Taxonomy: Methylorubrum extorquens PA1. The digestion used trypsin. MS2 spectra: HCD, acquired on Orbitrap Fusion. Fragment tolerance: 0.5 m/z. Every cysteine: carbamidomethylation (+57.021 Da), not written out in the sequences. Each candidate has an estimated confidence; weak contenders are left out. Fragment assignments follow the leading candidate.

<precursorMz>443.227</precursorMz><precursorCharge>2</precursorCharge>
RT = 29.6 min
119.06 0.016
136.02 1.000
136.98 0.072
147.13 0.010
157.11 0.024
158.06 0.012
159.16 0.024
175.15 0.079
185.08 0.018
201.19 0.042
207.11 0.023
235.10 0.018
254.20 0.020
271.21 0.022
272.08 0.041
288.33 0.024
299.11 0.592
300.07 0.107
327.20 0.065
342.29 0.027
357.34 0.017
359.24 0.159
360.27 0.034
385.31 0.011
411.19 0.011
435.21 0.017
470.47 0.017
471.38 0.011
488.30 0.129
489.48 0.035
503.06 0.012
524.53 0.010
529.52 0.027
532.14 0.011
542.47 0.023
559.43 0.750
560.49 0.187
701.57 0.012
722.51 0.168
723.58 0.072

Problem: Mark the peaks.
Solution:
- 175.15: y1 +R
- 288.33: y2 +I
- 359.24: y3 +A
- 488.30: y4 +E
- 559.43: y5 +A
- 722.51: y6 +Y
- 327.20: b2 +YY
- 157.11: y1-H2O
- 342.29: y3-NH3
- 542.47: y5-NH3
- 299.11: a2
- 360.27: y3 iso1
- 489.48: y4 iso1
- 560.49: y5 iso1
- 723.58: y6 iso1

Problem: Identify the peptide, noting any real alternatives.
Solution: YYAEAIR
Probability correct: 99%
Alternatives: nothing close

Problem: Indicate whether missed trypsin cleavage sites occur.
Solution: None were missed.